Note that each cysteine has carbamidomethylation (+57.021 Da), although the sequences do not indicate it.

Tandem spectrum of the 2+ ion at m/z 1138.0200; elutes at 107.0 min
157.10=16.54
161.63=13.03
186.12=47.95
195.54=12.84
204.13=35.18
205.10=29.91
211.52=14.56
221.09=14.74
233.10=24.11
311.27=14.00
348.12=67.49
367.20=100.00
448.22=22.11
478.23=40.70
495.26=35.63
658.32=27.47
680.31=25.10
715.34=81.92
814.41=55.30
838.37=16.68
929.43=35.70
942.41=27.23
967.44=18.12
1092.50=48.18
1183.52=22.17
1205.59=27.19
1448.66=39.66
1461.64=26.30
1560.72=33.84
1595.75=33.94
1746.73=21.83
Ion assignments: internal VG 157.10; y_2-H2O 186.12; y_2 204.13; a_2 205.10; internal GY 221.09; b_2 233.10; b_3 348.12; y_3 367.20; internal DFGK 448.22; y_4-NH3 478.23; y_4 495.26; y_5 658.32; b_6 680.31; y_6 715.34; y_7 814.41; y_8 929.43; b_8 942.41; y_9 1092.50; y_10 1205.59; y_12 1448.66; b_12 1461.64; b_13 1560.72; y_13 1595.75
Putative peptide: TMDFGKFDQIYDVGYQYGK
Estimated probability: 0.99
Mods: none | Molecular formula: C105H147N23O32S | Matched intensity: 87% | Bonds covered: 14 of 18 | Source protein: Patatin-like phospholipase domain-containing protein 6 (PNPLA6, Q8IY17) | Residues: 1233-1251

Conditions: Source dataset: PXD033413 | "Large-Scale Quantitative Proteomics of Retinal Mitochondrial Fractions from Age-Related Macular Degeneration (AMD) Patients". In terms of species, the sample is from Homo sapiens. The sample: material: retinal pigment epithelium, organelle-enriched fraction; clinical group: no AMD (Minnesota Grading System stage 1). Digestion was done with trypsin. Spectra from Orbitrap Fusion Lumos.